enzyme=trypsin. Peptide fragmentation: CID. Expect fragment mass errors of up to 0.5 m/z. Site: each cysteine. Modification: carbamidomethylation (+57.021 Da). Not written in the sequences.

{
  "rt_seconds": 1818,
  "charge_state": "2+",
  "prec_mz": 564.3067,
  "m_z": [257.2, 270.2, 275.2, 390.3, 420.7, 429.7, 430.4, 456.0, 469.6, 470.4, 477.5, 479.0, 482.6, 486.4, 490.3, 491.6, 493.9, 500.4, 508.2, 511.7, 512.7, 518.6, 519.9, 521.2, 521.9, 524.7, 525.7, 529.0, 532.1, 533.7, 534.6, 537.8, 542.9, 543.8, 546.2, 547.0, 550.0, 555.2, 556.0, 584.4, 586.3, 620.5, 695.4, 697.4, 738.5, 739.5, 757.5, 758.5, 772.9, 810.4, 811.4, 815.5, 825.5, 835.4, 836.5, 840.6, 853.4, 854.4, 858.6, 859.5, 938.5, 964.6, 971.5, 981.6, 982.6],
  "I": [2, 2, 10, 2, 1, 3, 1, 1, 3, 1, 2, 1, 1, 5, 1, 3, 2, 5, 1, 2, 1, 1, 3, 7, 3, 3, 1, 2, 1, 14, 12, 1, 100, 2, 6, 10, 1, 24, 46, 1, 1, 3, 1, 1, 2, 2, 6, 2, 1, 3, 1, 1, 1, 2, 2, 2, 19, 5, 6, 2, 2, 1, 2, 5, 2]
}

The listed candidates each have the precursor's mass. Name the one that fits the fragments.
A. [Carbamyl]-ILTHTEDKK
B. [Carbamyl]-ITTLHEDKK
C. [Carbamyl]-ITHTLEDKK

[Carbamyl]-ILTHTEDKK, choice A. b and y ions matched: 14 for A, 8 for B and 8 for C.

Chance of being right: 90%
Peak annotations:
y2 275.2
y3 390.3
y8²⁺ 486.4
precursor-H2O²⁺ 555.2
y5 620.5
b6 738.5
y6 757.5
y6 M+1 758.5
b7 853.4
b7 M+1 854.4
y7 858.6
y7 M+1 859.5
b8 981.6
b8 M+1 982.6